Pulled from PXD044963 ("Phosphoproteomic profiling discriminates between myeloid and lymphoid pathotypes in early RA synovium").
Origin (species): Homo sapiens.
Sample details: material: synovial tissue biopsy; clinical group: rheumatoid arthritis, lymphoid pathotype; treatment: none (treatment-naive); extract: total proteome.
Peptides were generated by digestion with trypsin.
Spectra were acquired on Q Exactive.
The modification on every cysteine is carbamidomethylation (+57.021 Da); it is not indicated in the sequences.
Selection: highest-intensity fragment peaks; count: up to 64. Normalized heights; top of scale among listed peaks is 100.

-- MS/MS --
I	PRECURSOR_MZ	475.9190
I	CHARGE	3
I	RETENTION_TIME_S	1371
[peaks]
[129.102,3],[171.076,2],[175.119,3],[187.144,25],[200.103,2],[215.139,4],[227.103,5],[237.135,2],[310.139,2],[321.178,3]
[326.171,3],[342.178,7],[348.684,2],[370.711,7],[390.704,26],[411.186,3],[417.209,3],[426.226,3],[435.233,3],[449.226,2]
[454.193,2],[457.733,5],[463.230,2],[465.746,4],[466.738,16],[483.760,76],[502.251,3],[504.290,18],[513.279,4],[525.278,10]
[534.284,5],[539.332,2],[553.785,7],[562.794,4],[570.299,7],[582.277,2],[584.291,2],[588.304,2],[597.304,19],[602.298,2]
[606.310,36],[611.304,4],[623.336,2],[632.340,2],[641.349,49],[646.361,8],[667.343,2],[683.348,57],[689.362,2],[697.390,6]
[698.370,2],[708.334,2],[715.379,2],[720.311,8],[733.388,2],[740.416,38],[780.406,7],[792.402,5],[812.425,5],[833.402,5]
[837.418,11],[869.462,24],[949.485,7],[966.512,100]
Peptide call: TLSGTPEVHSNKR
Confidence in the match: very strong, 99%
Chemical formula: C59H100N20O21
Mass error: -1.4 ppm
Intensity explained: 66%
Backbone bonds with an ion: 9 of 12
From protein: Collagen alpha-3(VI) chain (COL6A3, P12111)
Precursor neutral mass: 1424.735 Da
Ion assignments: 966.512 = y8 | 483.760 = y8(2+) | 641.349 = y5 | 740.416 = y6 | 606.310 = y11(2+) | 187.144 = a2 | 869.462 = y7 | 597.304 = y11-H2O(2+) | 504.290 = y4 | 525.278 = y9-H2O(2+) | 553.785 = y10-H2O(2+) | 370.711 = y6(2+) | 949.485 = y8-NH3 | 534.284 = y9(2+) | 227.103 = internal PE | 562.794 = y10(2+) | 215.139 = b2 | 435.233 = y7(2+) | 326.171 = internal PEV | 321.178 = y5(2+) | 175.119 = y1 | 426.226 = y7-H2O(2+) | 623.336 = y5-H2O | 463.230 = internal PEVH | 237.135 = internal VH